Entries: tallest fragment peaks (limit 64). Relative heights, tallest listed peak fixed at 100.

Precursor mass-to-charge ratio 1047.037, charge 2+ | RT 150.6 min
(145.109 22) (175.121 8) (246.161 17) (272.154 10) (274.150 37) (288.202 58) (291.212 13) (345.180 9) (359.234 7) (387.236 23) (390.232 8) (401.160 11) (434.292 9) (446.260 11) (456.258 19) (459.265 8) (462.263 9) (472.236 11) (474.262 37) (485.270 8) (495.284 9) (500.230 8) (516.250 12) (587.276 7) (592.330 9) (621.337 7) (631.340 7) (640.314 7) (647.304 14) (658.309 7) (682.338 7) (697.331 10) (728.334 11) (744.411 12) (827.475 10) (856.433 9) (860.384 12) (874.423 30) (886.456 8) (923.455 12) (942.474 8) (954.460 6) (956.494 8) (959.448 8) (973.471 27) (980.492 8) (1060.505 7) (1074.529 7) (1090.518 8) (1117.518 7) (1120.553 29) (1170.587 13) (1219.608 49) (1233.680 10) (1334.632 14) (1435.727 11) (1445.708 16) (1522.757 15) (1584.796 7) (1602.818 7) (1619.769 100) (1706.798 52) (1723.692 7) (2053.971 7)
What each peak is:
mz,ion
175.121,y(1) +R
288.202,y(2) +I
697.331,y(5) +YMD
860.384,y(6) +Y
973.471,y(7) +I
1219.608,y(9) +VF
1334.632,y(10) +D
1619.769,y(13) +PST
1706.798,y(14) +S
274.150,b(1) +(itraq4)-E
387.236,b(2) +I
474.262,b(3) +S
874.423,b(7)
1120.553,b(9) +VF
516.250,y(4)-H2O
456.258,b(3)-H2O
246.161,a(1)
359.234,a(2)
500.230,internal-PSTDV
647.304,internal-PSTDVF
145.109,whole tag
Proposed peptide: (itraq4)-EISPSTDVFIYYMDIR
Match probability: 90%
Formula: C93[13C]3H145N20[15N]O29S | Residues whose order the peaks leave open: P4-T6, V8-F9, Y12-D14

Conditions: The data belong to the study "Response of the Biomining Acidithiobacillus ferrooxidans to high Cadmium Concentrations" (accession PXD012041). Source organism: Acidithiobacillus ferrooxidans ATCC 53993. Recorded for this sample: strain: ATCC 53993; material: cells; itraq mix: control (114), adapted to 100 mM CdSO4 (115), 60 min shock in 75 mM CdSO4 (116). Digested with trypsin. The mass spectrometer was TripleTOF 5600.